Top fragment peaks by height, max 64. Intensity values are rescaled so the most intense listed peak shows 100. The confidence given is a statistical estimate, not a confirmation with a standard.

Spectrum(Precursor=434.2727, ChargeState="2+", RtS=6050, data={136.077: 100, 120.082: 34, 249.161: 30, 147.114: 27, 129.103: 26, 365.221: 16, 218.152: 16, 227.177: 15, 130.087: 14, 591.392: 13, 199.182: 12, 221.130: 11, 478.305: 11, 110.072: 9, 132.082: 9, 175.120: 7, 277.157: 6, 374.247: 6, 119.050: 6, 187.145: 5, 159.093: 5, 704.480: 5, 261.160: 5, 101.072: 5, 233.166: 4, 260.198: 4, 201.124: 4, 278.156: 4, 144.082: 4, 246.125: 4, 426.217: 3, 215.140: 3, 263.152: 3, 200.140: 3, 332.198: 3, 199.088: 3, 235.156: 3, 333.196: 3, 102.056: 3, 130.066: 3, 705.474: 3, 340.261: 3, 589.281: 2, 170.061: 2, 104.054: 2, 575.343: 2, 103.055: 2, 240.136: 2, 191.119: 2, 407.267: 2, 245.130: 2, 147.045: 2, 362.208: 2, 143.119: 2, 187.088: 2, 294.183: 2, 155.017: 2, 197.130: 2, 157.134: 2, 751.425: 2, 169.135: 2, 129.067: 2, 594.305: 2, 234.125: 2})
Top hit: YLILFAK 99%
Modified residues: none; Calculated monoisotopic mass: 866.5266 Da; Precursor mass error: +4.9 ppm; Share of listed intensity explained: 71%; Bonds covered: 6 of 6; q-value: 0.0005; Protein: Alpha-1,6-mannosyltransferase (HOC1, A0A1D8PPM7); Residues: 215-221; Residues whose order the peaks leave open: none
Peaks accounted for:
m/z 147.114: y1
m/z 218.152: y2
m/z 365.221: y3
m/z 478.305: y4
m/z 591.392: y5
m/z 704.480: y6
m/z 277.157: b2
m/z 129.103: y1-H2O
m/z 130.087: y1-NH3
m/z 200.140: y2-H2O
m/z 201.124: y2-NH3
m/z 249.161: a2
m/z 199.182: internal LI-CO
m/z 227.177: internal LI
m/z 233.166: internal LF-CO
m/z 261.160: internal LF
m/z 332.198: internal LFA
m/z 340.261: internal LIL
m/z 374.247: internal ILF
m/z 120.082: immonium F
m/z 136.077: immonium Y

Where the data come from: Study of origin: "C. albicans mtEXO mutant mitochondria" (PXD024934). Material from Candida albicans was analysed. Conditions of this sample: material: isolated mitochondria; extract: FASP trypsin digest. Digestion: trypsin. Precursors were fragmented using HCD; instrument: LTQ Orbitrap Elite.